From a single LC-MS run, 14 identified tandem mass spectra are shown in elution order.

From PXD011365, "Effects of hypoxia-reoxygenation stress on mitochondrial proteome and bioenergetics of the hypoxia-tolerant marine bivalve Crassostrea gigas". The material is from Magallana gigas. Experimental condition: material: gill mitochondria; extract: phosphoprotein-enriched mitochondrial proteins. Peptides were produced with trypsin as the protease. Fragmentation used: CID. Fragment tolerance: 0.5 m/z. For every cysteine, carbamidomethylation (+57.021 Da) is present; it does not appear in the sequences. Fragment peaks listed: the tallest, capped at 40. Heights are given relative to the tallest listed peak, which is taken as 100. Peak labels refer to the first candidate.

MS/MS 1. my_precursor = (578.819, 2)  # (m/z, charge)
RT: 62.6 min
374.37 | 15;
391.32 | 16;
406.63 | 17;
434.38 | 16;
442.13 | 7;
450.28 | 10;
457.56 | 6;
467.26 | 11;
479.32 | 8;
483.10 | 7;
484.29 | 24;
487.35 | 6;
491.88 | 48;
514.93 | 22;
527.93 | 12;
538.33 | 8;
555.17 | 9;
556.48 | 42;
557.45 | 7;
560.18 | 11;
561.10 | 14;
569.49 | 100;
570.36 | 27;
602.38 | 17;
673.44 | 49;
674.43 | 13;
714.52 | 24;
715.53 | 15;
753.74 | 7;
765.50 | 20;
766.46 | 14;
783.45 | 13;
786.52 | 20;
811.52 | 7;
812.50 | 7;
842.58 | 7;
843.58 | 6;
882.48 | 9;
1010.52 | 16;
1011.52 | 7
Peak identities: 374.37 = y3+ +VQK, 487.35 = y4+ +I, 602.38 = y5+ +D, 673.44 = y6+ +A, 786.52 = y7+ +L, 514.93 = y9++ +NQ, 484.29 = b5+, 783.45 = b8+ +ADI, 882.48 = b9+ +V, 1010.52 = b10+ +Q, 467.26 = b5-NH3+, 538.33 = b6-NH3+, 765.50 = b8-H2O+, 569.49 = precursor-H2O++, 674.43 = y6+ 13C
Rank 1: GANQLADIVQK 99%
PTMs: none; Calculated monoisotopic mass: 1155.6248 Da; Intensity explained: 49%; Precursor neutral mass: 1155.623 Da

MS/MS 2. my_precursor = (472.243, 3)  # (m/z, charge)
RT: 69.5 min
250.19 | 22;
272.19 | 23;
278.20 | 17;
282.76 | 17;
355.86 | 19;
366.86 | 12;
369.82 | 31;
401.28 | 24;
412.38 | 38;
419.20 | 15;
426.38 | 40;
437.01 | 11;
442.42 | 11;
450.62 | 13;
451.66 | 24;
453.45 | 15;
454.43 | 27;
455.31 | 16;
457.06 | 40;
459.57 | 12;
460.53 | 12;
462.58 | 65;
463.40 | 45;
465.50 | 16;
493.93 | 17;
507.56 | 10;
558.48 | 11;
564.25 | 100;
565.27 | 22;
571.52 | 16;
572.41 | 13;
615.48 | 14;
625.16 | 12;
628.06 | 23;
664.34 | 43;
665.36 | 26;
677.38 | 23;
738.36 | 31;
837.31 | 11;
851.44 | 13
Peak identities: 272.19 = y2+ +PR, 401.28 = y3+ +E, 564.25 = y4+ +Y, 282.76 = y4++, 677.38 = y5+ +I, 837.31 = y6+ +C, 419.20 = y6++, 738.36 = b6+, 369.82 = b6++, 851.44 = b7+ +I, 426.38 = b7++, 565.27 = y4+ 13C
Rank 1: VLHDICIYEPR 99%
PTMs: only the fixed ones; Calculated monoisotopic mass: 1413.7075 Da; Intensity explained: 37%; Precursor neutral mass: 1413.707 Da

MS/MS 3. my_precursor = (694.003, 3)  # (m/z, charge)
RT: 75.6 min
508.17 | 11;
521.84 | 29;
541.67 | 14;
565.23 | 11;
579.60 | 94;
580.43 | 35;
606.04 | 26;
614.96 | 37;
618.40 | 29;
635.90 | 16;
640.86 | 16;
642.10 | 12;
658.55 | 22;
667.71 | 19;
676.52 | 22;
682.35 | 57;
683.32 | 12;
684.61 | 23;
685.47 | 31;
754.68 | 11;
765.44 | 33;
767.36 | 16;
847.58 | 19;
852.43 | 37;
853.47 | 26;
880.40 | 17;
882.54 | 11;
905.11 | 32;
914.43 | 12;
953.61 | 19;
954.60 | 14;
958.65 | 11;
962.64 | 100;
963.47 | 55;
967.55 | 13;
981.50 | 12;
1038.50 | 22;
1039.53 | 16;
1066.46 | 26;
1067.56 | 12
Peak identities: 618.40 = y6+, 765.44 = y7+ +F, 852.43 = y8+ +S, 981.50 = y9+ +E, 1038.50 = y10+ +G, 640.86 = y12++ +NQ, 676.52 = y13++ +A, 754.68 = y14++ +R, 847.58 = y16++ +GE, 905.11 = y17++ +D, 962.64 = y18++ +D, 914.43 = b9+, 521.84 = b10++ +Q, 614.96 = b12++ +GE, 658.55 = b13++ +S, 882.54 = b17++, 967.55 = b19++ +GI, 958.65 = b19-H2O++, 853.47 = y8+ 13C, 1039.53 = y10+ 13C
Rank 1: GVDDGERANQGESFTISGIK 99%
PTMs: none; Calculated monoisotopic mass: 2078.9869 Da; Intensity explained: 50%; From protein: LRAT domain-containing protein (A0A8W8NW02); Taxon: Magallana gigas; Precursor neutral mass: 2078.987 Da

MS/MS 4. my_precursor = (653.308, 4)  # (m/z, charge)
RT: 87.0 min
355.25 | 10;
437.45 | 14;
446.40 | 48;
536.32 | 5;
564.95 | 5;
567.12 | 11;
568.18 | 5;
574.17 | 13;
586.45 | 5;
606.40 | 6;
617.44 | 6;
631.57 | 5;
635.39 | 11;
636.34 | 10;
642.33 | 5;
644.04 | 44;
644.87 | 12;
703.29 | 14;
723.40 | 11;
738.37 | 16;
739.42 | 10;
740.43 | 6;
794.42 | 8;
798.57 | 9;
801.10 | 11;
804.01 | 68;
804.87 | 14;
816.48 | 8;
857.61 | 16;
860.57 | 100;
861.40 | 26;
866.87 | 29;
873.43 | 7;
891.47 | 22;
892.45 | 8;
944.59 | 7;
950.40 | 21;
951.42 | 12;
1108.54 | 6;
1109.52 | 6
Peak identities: 723.40 = y7+, 794.42 = y8+ +A, 891.47 = y9+ +P, 446.40 = y9++, 567.12 = y11++ +QI, 857.61 = y16++, 804.01 = b13++, 860.57 = b14++ +I, 574.17 = b14+++, 606.40 = b15+++ +P, 944.59 = b16++ +A, 798.57 = b21+++, 873.43 = y9-H2O+, 892.45 = y9+ 13C
Rank 1: THIDDWENCHLGQIPASAM[Oxidation]VTAK 90%
PTMs: oxidation on M19; Calculated monoisotopic mass: 2609.2003 Da; Intensity explained: 51%; Precursor neutral mass: 2609.203 Da

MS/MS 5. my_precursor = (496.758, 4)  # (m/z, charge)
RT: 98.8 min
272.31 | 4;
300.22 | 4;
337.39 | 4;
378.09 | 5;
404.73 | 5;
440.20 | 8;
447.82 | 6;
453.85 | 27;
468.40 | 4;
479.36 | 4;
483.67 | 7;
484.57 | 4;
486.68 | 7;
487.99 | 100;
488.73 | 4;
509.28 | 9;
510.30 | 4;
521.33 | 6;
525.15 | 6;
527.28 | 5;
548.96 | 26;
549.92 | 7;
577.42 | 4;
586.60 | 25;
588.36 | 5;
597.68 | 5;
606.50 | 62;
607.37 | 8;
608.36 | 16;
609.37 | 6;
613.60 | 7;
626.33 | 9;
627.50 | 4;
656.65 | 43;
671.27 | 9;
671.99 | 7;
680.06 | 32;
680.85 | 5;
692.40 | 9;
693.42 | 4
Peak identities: 606.50 = y10++, 680.06 = y11++ +F, 453.85 = y11+++, 586.60 = y15+++, 527.28 = b5+, 626.33 = b6+ +V, 509.28 = b5-H2O+, 608.36 = b6-H2O+, 548.96 = y14+++ or y9++, 671.27 = y11-H2O++ or y11-NH3++, 627.50 = b6+ 13C
Rank 1: QVLADVFNLDDHKDNLK 99%
PTMs: none; Calculated monoisotopic mass: 1983.0062 Da; Intensity explained: 44%; Precursor neutral mass: 1983.003 Da

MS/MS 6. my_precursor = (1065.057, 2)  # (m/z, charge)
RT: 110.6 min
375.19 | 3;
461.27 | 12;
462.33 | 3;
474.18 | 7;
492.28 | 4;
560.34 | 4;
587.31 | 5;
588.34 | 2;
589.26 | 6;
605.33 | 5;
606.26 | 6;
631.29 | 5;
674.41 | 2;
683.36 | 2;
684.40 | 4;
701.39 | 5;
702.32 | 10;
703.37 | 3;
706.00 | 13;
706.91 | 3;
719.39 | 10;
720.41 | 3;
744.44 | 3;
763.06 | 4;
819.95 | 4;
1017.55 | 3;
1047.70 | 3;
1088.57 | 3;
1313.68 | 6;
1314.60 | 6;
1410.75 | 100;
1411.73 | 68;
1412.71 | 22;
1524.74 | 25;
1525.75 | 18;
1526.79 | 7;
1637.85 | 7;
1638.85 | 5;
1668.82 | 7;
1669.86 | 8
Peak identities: 461.27 = y5+, 560.34 = y6+ +V, 631.29 = y7+ +A, 744.44 = y8+ +L, 1017.55 = y10+ +CI, 1088.57 = y11+ +A, 1313.68 = y13+ +PQ, 1410.75 = y14+ +P, 706.00 = y14++, 1524.74 = y15+ +N, 763.06 = y15++, 1637.85 = y16+ +I, 492.28 = b5+, 605.33 = b6+ +I, 719.39 = b7+ +N, 1668.82 = b16+, 375.19 = b4-H2O+, 474.18 = b5-H2O+, 587.31 = b6-H2O+, 701.39 = b7-H2O+, 702.32 = b7-NH3+, 462.33 = y5+ 13C, 703.37 = b7-NH3+ 13C, 720.41 = b7+ 13C, 1314.60 = y13+ 13C, 1411.73 = y14+ 13C, 1525.75 = y15+ 13C, 1638.85 = y16+ 13C, 1669.86 = b16+ 13C
Rank 1: SFSAVINPPQACILAVGGAEK 99%
PTMs: only the fixed ones; Calculated monoisotopic mass: 2128.0987 Da; Intensity explained: 85%; Precursor neutral mass: 2128.099 Da

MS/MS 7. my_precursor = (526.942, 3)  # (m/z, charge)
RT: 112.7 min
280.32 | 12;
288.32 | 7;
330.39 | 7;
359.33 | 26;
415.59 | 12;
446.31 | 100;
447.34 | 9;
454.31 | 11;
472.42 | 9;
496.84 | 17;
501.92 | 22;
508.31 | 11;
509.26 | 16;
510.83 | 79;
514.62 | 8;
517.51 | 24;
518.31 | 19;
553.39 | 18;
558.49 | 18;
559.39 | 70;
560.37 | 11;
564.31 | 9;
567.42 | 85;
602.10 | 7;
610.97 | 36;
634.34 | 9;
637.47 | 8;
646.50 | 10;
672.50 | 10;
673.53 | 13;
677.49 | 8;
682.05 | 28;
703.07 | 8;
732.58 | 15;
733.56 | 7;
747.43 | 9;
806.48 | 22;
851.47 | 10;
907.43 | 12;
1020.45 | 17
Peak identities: 288.32 = y2+ +LR, 359.33 = y3+ +A, 446.31 = y4+ +S, 559.39 = y5+ +I, 280.32 = y5++, 672.50 = y6+ +L, 330.39 = b3+ +SNK, 907.43 = b8+, 454.31 = b8++, 1020.45 = b9+ +L, 510.83 = b9++, 567.42 = b10++ +I, 610.97 = b11++ +S, 646.50 = b12++ +A, 703.07 = b13++ +L, 501.92 = b9-H2O++, 558.49 = b10-H2O++, 602.10 = b11-H2O++, 637.47 = b12-H2O++, 447.34 = y4+ 13C, 560.37 = y5+ 13C
Rank 1: SNKGEFDELISALR 99%
PTMs: none; Calculated monoisotopic mass: 1577.8049 Da; Intensity explained: 68%; Precursor neutral mass: 1577.804 Da

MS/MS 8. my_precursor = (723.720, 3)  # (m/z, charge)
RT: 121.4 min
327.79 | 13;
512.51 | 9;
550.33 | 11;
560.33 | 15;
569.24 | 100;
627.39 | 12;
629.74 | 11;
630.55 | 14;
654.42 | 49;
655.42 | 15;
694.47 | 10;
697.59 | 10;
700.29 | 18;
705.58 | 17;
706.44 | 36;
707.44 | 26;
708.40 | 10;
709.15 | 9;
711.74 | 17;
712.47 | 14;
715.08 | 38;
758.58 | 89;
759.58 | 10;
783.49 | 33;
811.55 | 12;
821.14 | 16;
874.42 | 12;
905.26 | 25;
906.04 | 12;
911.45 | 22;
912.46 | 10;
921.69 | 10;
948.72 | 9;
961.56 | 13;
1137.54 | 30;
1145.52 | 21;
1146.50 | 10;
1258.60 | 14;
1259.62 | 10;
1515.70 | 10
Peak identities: 654.42 = y6+, 327.79 = y6++, 783.49 = y7+ +E, 911.45 = y8+ +Q, 1137.54 = y10+ +II, 569.24 = y10++, 1145.52 = b10+, 1258.60 = b11+ +I, 629.74 = b11++, 1515.70 = b13+ +QE, 758.58 = b13++, 905.26 = b16++ +PPV, 948.72 = b17++ +S, 560.33 = y10-H2O++, 655.42 = y6+ 13C, 912.46 = y8+ 13C, 1146.50 = b10+ 13C, 1259.62 = b11+ 13C
Rank 1: LYVADLQNDIIQEPPVSVR 90%
PTMs: none; Calculated monoisotopic mass: 2168.1477 Da; Intensity explained: 59%; Precursor neutral mass: 2168.138 Da

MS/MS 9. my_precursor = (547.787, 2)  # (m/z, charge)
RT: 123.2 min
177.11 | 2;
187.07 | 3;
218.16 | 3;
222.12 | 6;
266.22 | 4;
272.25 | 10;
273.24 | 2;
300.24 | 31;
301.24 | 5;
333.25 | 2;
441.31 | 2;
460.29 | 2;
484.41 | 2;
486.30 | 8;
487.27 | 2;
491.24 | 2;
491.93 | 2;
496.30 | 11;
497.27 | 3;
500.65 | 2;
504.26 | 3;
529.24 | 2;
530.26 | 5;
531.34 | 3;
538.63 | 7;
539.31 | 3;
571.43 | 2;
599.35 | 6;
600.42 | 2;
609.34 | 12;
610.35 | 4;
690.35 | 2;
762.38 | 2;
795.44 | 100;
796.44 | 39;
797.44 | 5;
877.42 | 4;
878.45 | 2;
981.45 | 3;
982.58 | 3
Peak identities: 218.16 = y2+ +AK, 333.25 = y3+ +D, 496.30 = y4+ +Y, 609.34 = y5+ +L, 795.44 = y6+ +W, 981.45 = y7+ +W, 491.24 = y7++, 300.24 = b2+ +IW, 486.30 = b3+ +W, 599.35 = b4+ +L, 762.38 = b5+ +Y, 877.42 = b6+ +D, 272.25 = a2+, 487.27 = b3+ 13C, 497.27 = y4+ 13C, 600.42 = b4+ 13C, 610.35 = y5+ 13C, 796.44 = y6+ 13C, 878.45 = b6+ 13C, 982.58 = y7+ 13C
Rank 1: IWWLYDAK 99%
PTMs: none; Calculated monoisotopic mass: 1093.5597 Da; Intensity explained: 80%; Precursor neutral mass: 1093.559 Da

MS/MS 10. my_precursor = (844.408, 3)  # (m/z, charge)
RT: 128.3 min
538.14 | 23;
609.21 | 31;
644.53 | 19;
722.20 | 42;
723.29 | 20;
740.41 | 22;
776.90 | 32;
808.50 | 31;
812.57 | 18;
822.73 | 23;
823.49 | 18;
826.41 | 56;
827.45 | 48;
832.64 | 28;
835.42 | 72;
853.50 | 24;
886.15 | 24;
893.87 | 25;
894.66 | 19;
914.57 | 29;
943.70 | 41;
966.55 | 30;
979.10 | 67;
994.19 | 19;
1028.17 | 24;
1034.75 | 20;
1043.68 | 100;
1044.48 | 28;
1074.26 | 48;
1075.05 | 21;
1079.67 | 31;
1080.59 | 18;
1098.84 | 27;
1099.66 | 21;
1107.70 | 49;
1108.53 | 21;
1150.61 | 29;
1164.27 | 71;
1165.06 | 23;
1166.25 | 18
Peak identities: 808.50 = y7+, 886.15 = y16++, 943.70 = y17++ +D, 979.10 = y18++ +A, 1043.68 = y19++ +E, 1107.70 = y20++ +Q, 1164.27 = y21++ +L, 1034.75 = y19-H2O++, 853.50 = b16-H2O++
Rank 1: GM[Oxidation]LQEADSLADLHNLVADNLM[Oxidation]TK 90%
PTMs: oxidation on M2 and oxidation on M21; Calculated monoisotopic mass: 2530.2043 Da; Intensity explained: 33%; Precursor neutral mass: 2530.202 Da

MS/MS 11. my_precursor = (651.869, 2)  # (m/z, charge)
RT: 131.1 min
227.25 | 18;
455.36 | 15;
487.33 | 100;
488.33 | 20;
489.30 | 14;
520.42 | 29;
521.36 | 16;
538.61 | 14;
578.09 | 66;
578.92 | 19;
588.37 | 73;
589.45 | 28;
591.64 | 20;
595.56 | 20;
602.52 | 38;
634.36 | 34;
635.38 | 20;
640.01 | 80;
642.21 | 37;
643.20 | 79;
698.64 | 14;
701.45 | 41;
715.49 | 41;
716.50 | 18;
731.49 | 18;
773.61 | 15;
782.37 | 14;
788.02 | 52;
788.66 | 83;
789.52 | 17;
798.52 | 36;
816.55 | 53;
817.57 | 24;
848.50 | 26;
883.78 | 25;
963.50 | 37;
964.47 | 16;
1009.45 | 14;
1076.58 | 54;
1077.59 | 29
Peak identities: 487.33 = y4+, 588.37 = y5+ +T, 701.45 = y6+ +I, 848.50 = y7+ +F, 963.50 = y8+ +D, 1076.58 = y9+ +L, 595.56 = y10++ +L, 227.25 = b2+ +LL, 455.36 = b4+ +LD, 602.52 = b5+ +F, 715.49 = b6+ +I, 816.55 = b7+ +T, 798.52 = b7-H2O+, 643.20 = precursor-H2O++, 488.33 = y4+ 13C, 589.45 = y5+ 13C, 716.50 = b6+ 13C, 817.57 = b7+ 13C, 964.47 = y8+ 13C, 1077.59 = y9+ 13C
Rank 1: LLLDFITPENK 99%
PTMs: none; Calculated monoisotopic mass: 1301.7231 Da; Intensity explained: 56%; From protein: Diacylglycerol kinase (A0A8W8NPS5); Taxon: Magallana gigas; Precursor neutral mass: 1301.723 Da

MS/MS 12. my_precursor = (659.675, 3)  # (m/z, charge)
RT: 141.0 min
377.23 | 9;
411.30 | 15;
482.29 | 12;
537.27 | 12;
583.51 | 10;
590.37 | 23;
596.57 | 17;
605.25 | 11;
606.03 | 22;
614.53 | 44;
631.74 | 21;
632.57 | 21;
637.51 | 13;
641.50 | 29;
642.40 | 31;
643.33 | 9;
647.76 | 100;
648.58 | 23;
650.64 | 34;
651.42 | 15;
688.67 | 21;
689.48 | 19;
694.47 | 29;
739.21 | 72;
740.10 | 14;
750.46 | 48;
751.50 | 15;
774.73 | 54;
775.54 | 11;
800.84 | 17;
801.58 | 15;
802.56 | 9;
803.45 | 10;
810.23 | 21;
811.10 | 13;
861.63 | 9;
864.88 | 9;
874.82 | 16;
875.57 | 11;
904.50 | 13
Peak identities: 377.23 = y3+ +SDR, 590.37 = y5+ +NV, 803.45 = y7+ +NV, 904.50 = y8+ +T, 614.53 = y11++ +PLL, 637.51 = b5+, 750.46 = b6+ +I, 537.27 = b9++ +PLL, 694.47 = b12++ +TNV
Rank 1: CAEYLIPLLTNVNVSDR 90%
PTMs: only the fixed ones; Calculated monoisotopic mass: 1976.0037 Da; Intensity explained: 22%; From protein: Serine/threonine-protein phosphatase 6 regulatory ankyrin repeat subunit A (CGI_10012572, K1QNR3); Taxon: Magallana gigas; Precursor neutral mass: 1976.003 Da

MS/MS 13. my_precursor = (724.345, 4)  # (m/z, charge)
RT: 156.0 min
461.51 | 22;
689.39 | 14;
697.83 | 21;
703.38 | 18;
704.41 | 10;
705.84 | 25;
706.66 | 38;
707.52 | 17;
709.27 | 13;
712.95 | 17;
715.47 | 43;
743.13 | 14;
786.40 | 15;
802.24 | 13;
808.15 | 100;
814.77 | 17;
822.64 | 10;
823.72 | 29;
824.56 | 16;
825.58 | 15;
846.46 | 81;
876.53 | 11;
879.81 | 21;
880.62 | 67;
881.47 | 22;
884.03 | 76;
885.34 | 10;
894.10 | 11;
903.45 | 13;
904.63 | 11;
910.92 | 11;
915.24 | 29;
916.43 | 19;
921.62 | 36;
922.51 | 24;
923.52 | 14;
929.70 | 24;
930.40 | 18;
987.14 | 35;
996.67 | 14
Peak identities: 822.64 = y8+, 921.62 = y9+ +V, 461.51 = y9++, 996.67 = y18++, 715.47 = b6+, 903.45 = b8+ or y9-H2O+, 922.51 = y9+ 13C
Rank 1: VKNEMLTSLQTYFTDDSVDTGSEVSK 90%
PTMs: none; Calculated monoisotopic mass: 2893.3539 Da; Intensity explained: 16%; From protein: Tetraspanin (A0A8W8KQ10); Taxon: Magallana gigas; Precursor neutral mass: 2893.351 Da

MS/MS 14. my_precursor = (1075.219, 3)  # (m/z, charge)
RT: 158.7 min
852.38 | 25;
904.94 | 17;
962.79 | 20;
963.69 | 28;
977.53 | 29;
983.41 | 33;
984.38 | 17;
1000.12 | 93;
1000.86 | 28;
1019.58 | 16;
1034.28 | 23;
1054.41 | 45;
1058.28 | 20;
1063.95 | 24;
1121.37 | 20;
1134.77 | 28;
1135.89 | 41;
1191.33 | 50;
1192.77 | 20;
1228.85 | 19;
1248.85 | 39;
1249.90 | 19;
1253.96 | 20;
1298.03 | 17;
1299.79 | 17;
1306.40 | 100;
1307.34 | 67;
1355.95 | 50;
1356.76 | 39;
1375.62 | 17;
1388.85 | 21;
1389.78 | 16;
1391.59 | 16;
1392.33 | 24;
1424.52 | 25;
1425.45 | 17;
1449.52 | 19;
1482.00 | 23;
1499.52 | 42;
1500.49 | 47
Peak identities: 1054.41 = y9+, 1134.77 = y20++, 1191.33 = y21++ +I, 1248.85 = y22++ +D, 1306.40 = y23++ +D, 1355.95 = y24++ +V, 1391.59 = y25++ +A, 1499.52 = y27++ +TD, 1000.12 = y27+++, 1375.62 = b25++
Rank 1: ILTDAVDDITTIHDFLAVSESHILEDVNK 90%
PTMs: none; Calculated monoisotopic mass: 3222.6296 Da; Intensity explained: 39%; Precursor neutral mass: 3222.635 Da